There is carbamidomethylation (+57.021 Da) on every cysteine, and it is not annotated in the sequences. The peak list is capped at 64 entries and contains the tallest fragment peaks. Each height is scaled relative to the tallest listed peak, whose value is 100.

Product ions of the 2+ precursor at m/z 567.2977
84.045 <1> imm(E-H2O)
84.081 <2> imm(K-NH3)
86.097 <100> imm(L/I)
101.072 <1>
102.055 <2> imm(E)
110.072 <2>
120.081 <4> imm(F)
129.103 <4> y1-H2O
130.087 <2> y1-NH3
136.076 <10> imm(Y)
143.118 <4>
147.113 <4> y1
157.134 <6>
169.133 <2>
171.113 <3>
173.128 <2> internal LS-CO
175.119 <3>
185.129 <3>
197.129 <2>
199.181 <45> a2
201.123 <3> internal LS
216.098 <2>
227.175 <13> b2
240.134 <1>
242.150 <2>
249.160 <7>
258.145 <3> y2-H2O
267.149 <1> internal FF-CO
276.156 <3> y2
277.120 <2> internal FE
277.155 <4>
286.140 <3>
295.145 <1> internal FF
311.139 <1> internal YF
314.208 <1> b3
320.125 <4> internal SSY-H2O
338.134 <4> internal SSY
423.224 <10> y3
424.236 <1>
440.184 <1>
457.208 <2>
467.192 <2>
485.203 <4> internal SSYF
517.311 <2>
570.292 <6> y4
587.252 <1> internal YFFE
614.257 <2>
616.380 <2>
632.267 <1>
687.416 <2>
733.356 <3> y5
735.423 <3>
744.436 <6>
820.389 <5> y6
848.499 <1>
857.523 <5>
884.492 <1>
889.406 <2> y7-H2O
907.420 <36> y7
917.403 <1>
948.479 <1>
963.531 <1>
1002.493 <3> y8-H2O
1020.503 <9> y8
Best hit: ILSSYFFEK, probability 0.99
Modifications: none | Calculated mass: 1132.5805 Da | Precursor mass error: +0.3 ppm | Backbone bonds with an ion: 8 of 8 | Measured neutral mass: 1132.581 Da | Residues whose order the peaks leave open: none

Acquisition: The origin of the sample is Photorhabdus laumondii. The enzyme used for digestion was trypsin. Instrument for these spectra: Q Exactive.